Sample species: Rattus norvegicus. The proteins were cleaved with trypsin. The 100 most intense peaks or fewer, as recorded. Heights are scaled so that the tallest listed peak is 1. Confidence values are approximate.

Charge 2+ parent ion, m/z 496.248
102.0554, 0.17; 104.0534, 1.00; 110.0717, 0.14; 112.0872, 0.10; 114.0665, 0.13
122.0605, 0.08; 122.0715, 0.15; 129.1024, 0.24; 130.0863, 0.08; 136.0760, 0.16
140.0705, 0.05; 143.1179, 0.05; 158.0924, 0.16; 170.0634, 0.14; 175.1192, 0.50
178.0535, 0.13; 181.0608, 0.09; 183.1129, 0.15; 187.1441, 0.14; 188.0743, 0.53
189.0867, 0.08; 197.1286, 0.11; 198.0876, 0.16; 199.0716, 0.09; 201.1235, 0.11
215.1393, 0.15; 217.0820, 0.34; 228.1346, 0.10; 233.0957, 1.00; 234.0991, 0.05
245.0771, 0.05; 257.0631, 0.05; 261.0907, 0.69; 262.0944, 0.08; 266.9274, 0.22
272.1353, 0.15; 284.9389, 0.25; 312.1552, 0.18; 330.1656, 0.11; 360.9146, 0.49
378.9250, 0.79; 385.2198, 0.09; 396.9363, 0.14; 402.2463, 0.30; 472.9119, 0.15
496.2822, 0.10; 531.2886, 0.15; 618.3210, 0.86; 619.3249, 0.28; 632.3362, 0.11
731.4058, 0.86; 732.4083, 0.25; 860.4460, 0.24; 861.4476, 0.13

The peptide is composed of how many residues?
The peptide is 8 residues long.

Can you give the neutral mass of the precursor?
990.481 Da, which is the difference m/z − 1.00728 multiplied by 2.

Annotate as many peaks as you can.
175.1192 y1 +R, 402.2463 y3 +LN, 531.2886 y4 +E, 618.3210 y5 +S, 731.4058 y6 +I, 860.4460 y7 +E, 261.0907 b2 +ME, 158.0924 y1-NH3, 272.1353 y2-NH3, 385.2198 y3-NH3, 233.0957 a2, 183.1129 int(IS-H2O), 189.0867 int(SE-CO), 199.0716 int(SE-H2O), 201.1235 int(IS), 217.0820 int(SE), 228.1346 int(LN), 312.1552 int(EIS-H2O), 330.1656 int(EIS), 102.0554 imm(E), 104.0534 imm(M), 112.0872 imm(R-NH3), 234.0991 a2 isotope, 262.0944 b2 isotope, 619.3249 y5 isotope, 732.4083 y6 isotope, 861.4476 y7 isotope

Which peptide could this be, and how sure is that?
  MEISELNR (99%)

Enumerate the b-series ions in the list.
b2.